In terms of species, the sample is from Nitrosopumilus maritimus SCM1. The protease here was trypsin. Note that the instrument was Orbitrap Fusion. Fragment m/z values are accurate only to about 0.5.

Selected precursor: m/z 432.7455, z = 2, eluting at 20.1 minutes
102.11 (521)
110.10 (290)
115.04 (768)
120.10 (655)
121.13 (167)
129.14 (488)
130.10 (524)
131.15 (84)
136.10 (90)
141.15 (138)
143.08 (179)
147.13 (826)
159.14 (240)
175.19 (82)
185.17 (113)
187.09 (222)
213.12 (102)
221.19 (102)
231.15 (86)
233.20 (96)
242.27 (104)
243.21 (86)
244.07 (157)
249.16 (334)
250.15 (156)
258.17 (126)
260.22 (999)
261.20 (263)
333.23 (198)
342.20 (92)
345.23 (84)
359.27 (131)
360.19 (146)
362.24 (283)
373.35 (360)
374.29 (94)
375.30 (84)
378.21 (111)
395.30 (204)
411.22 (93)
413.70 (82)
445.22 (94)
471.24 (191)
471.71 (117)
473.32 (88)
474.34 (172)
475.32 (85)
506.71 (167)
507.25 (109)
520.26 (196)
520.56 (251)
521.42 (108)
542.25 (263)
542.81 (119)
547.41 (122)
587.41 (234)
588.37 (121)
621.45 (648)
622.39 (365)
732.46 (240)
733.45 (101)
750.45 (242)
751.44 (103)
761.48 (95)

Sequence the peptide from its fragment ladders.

The 2+ precursor at m/z 432.7455 corresponds to a neutral mass of 863.476 Da.

The y series goes from the C-terminus, and its starting value is water plus a proton (19.018):
y1 147.13: +128.11 = K/Q
y2 260.22: +113.09 = L/I
y3 373.35: +113.13 = L/I
y4 520.26: +146.91 = F
y5 621.45: +101.19 = T
y6 750.45: +129.00 = E
Interval from the last y ion to the full peptide (MH+): 114.03 = tentatively N, or G + G

b ladder from the N-terminus, baseline proton = 1.007:
b? 115.04: +114.03 = tentatively N, or G + G
b? 244.07: +129.03 = E
b? 345.23: +101.16 = T

These singly charged ions give only part of the sequence: [114.03]ETFLL(K/Q). L = Leu or Ile.

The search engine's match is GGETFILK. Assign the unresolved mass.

114.03 = GG (calculated 114.043)
The whole peptide comes to 863.475 Da, against 863.476 measured.

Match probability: 99%
Ion assignments: {"y1": 147.13, "y2": 260.22, "y3": 373.35, "y4": 520.26, "y5": 621.45, "y6": 750.45, "b2": 115.04, "b3": 244.07, "b4": 345.23, "y1-18": 129.14, "y1-17": 130.10, "y6-18": 732.46, "imm F": 120.10, "y3 M+1": 374.29, "y6 M+1": 751.44}